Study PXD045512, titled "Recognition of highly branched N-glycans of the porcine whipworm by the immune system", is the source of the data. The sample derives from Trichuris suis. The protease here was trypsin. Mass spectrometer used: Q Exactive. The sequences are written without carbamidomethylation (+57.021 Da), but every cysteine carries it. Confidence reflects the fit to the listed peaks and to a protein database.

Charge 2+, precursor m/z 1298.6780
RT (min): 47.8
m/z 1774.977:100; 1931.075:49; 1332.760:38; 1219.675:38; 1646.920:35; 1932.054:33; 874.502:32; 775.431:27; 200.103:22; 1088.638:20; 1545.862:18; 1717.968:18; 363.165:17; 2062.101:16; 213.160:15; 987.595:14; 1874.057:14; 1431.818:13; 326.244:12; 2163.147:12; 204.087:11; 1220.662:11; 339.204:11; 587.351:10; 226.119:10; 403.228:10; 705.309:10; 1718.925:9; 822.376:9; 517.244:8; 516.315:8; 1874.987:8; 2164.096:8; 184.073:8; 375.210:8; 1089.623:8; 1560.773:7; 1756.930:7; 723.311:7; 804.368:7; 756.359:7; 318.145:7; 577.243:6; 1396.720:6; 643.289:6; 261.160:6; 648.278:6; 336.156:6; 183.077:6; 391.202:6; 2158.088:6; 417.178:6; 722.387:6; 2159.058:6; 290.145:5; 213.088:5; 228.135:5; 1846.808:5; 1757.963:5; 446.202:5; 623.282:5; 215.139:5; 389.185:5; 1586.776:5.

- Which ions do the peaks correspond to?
  * 1774.977 = y17
* 1931.075 = y19
* 1332.760 = y12
* 1219.675 = y11
* 1646.920 = y15
* 874.502 = y8
* 775.431 = y7
* 200.103 = b2
* 1088.638 = y10
* 1545.862 = y14
* 1717.968 = y16
* 363.165 = b3
* 2062.101 = y20
* 213.160 = internal VI
* 987.595 = y9
* 1874.057 = y18
* 1431.818 = y13
* 2163.147 = y21
* 587.351 = y5
* 403.228 = y3
* 705.309 = b7-H2O
* 822.376 = b8
* 517.244 = b5-H2O
* 516.315 = y4
* 1756.930 = y17-H2O
* 723.311 = b7
* 804.368 = b8-H2O
* 318.145 = internal YAT-H2O
* 648.278 = b6-H2O
* 336.156 = internal YAT
* 183.077 = b2-NH3
* 417.178 = b4-NH3
* 290.145 = y2
* 228.135 = internal VGA
* 1757.963 = y17-NH3
* 215.139 = internal TI
* 389.185 = internal TMGV

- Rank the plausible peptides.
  {"AQYATMGVGATNVIMTIVSTAIIDR": "99%"}

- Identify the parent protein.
  Major facilitator superfamily (MFS) profile domain-containing protein (M513_01684, A0A085MK35), residues 392 to 416; number of other genes with the same peptide: 1.

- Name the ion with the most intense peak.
  You are looking at y17 at m/z 1774.977, which corresponds to the last 17 residues (GATNVIMTIVSTAIIDR), charge 1+.

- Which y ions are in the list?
  y2, y3, y4, y5, y7, y8, y9, y10, y11, y12, y13, y14, y15, y16, y17, y18, y19, y20 and y21.

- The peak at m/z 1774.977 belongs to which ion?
  It is y17 at m/z 1774.977: the last 17 residues (GATNVIMTIVSTAIIDR), charge 1+.